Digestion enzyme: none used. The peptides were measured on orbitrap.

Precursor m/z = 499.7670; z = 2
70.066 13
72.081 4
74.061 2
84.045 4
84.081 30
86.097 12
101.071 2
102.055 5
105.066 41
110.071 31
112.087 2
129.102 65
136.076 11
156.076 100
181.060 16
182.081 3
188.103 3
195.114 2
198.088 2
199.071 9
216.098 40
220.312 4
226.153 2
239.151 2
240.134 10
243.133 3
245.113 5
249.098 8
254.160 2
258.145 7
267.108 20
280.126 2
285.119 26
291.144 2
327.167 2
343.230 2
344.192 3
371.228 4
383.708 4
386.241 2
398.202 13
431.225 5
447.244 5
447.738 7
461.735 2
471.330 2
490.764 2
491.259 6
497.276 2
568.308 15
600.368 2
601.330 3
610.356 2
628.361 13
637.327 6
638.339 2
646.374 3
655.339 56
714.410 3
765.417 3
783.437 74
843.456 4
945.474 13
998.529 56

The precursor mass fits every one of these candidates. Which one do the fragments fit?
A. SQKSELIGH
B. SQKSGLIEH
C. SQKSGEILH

SQKSGLIEH, choice B. Matching the b and y ions to the spectrum gives 8 for A, 12 for B and 8 for C.

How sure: secure
Marked peaks: 156.076 y1 | 783.437 y7 | 655.339 y6 | 998.529 prec | 216.098 b2 | 110.071 immonium H | 84.081 immonium K-NH3 | 285.119 y2 | 267.108 y2-H2O | 568.308 y5 | 398.202 y3 | 86.097 immonium L/I | 240.134 internal SGL-H2O | 199.071 b2-NH3 | 258.145 internal SGL | 447.738 y8-NH3²⁺ | 637.327 y6-H2O | 431.225 b4 | 102.055 immonium E | 447.244 y8-H2O²⁺ | 371.228 internal SGLI | 383.708 y7-NH3²⁺ | 84.045 immonium E-H2O | 843.456 b8 | 188.103 a2 | 714.410 b7 | 243.133 internal IE | 601.330 b6 | 344.192 b3 | 765.417 y7-H2O | 327.167 b3-NH3 | 386.241 internal KSGL | 490.764 prec-H2O²⁺ | 198.088 b2-H2O | 101.071 immonium Q